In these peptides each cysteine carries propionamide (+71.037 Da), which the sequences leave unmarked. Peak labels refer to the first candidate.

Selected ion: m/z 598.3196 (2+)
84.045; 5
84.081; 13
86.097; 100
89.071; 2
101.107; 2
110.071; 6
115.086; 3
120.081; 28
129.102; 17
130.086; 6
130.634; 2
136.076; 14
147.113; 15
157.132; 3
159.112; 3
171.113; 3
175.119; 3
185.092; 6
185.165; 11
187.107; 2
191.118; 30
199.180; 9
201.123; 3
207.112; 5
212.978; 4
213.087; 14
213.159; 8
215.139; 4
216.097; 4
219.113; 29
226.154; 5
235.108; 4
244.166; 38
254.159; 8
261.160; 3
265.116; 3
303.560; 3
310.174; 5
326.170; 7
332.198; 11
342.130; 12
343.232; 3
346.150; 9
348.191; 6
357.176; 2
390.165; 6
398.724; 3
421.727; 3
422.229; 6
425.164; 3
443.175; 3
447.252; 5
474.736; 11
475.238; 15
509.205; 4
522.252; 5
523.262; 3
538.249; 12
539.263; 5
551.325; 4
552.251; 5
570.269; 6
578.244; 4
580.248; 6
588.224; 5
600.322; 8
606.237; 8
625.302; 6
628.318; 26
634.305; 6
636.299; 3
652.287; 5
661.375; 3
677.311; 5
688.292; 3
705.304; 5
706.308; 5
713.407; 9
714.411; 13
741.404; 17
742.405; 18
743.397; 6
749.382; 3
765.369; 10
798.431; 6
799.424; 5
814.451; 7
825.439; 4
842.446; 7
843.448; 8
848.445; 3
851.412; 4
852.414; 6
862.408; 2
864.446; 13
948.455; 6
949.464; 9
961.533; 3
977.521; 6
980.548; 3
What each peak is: 147.11 -> y1; 310.17 -> y2; 538.25 -> y4; 652.29 -> y5; 765.37 -> y6; 864.45 -> y7; 977.52 -> y8; 219.11 -> b2; 332.20 -> b3; 129.10 -> y1-H2O; 130.09 -> y1-NH3; 191.12 -> a2; 84.08 -> imm. K-NH3; 86.10 -> imm. L/I; 101.11 -> imm. K; 120.08 -> imm. F; 136.08 -> imm. Y
Ranking:
- AFIVLNP[Oxidation]DYK | 70%

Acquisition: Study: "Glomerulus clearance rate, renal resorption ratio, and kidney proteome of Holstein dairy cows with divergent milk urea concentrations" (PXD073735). The specimen is from Bos taurus. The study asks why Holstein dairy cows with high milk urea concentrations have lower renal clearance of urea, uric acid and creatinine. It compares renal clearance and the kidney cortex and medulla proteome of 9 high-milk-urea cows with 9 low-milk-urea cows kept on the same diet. Experimental condition: strain: German Holstein; material: kidney cortex and medulla; medium: total mixed ration, 15% crude protein. Protein cleavage by trypsin. Instrument used: Q Exactive HF.